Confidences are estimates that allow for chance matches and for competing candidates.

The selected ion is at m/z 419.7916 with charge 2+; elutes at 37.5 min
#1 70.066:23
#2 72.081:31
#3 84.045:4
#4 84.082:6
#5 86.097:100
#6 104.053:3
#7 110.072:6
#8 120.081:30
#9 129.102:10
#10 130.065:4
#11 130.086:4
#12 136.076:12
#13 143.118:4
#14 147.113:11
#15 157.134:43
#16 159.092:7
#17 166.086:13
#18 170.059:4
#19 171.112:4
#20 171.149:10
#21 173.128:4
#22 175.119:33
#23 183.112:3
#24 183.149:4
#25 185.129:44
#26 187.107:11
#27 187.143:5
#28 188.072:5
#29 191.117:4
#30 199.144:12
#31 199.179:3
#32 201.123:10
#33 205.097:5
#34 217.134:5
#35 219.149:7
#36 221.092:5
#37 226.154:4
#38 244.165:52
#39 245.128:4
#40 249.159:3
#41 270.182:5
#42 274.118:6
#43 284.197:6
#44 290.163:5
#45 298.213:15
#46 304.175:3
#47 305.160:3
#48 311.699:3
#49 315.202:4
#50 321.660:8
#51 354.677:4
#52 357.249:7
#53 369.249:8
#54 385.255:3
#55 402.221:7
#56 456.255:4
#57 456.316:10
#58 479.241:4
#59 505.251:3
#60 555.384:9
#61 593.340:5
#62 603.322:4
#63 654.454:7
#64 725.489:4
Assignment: LAVVVIPK (prob. 0.99)
Modified residues: none; Elemental formula: C41H75N9O9; Theoretical neutral mass: 837.5688 Da; Precursor error: -0.2 ppm; Matched intensity: 62%; Backbone bonds with an ion: 7 of 7; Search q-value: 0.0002; Neutral mass: 837.569 Da; Order taken from the database: none
Fragment ions:
| m/z | ion |
|---|---|
| 147.113 | y1 |
| 244.165 | y2 |
| 357.249 | y3 |
| 456.316 | y4 |
| 555.384 | y5 |
| 654.454 | y6 |
| 725.489 | y7 |
| 185.129 | b2 |
| 284.197 | b3 |
| 129.102 | y1-18 |
| 130.086 | y1-17 |
| 226.154 | y2-18 |
| 157.134 | a2 |
| 143.118 | internal AV-28 |
| 171.112 | internal AV |
| 171.149 | internal VV-28 |
| 199.144 | internal VV |
| 270.182 | internal AVV |
| 298.213 | internal VVV |
| 369.249 | internal AVVV |
| 70.066 | imm P |
| 72.081 | imm V |
| 84.082 | imm K-17 |
| 86.097 | imm L/I |

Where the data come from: Sample origin: Psylliodes chrysocephalus. Sample details: material: whole body, adult females (pool of 4). Enzymatic digestion was performed using trypsin. Instrument: Q Exactive, HCD.